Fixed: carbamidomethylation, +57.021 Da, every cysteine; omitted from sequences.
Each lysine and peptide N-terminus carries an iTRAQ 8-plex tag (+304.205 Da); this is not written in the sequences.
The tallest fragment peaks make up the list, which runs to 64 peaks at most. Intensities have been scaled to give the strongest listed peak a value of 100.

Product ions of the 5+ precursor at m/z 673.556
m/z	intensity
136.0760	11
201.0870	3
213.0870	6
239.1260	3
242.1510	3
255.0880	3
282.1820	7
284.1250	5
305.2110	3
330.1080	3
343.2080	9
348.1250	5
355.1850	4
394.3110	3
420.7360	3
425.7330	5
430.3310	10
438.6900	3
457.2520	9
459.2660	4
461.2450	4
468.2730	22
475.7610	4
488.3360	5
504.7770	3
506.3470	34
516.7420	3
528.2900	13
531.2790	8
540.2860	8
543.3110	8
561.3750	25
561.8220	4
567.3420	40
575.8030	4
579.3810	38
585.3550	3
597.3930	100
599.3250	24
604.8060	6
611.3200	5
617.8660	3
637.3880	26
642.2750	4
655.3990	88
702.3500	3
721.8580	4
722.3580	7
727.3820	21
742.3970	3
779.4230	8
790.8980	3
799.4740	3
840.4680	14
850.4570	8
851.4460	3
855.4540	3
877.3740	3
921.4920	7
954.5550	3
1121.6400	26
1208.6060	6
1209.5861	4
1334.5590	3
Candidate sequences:
#1 YVPDAASAEYAVGAIEAM(+15.99)LPAILQAANPAR	0.90
PTMs: oxidation on M18
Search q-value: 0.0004
Protein: Uncharacterized protein (PTTT1_LOCUS12891, A0A8J9S1Z5)
Position in protein: 406-435
Organism: Phaeodactylum tricornutum
Precursor neutral mass: 3362.744 Da
Stretches of unproven order: P3-D4, S7-E9, Y10-M18, P20-I22, P28-R30
What each peak is: 136.0760 imm Y; 242.1510 int GAI; 282.1820 int LPA; 284.1250 int PDA; 305.2110 tag ion; 343.2080 y3; 420.7360 y8++; 457.2520 y4; 468.2730 b1; 528.2900 y5; 567.3420 b2; 599.3250 y6; 617.8660 y12++; 727.3820 y7; 779.4230 b4; 840.4680 y8; 850.4570 b5; 921.4920 b6; 1121.6400 y11; 1208.6060 b9

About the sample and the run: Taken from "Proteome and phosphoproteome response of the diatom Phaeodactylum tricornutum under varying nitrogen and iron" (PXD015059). Species of origin: Phaeodactylum tricornutum. Trypsin digestion, iTRAQ 8-plex labelling, fractionation, IMAC phosphopeptide enrichment for phospho runs, LC-MS/MS on LTQ Orbitrap Velos or Velos Pro. Sample details: material: cells. The proteins underwent trypsin digestion. The spectra were recorded on LTQ Orbitrap Velos.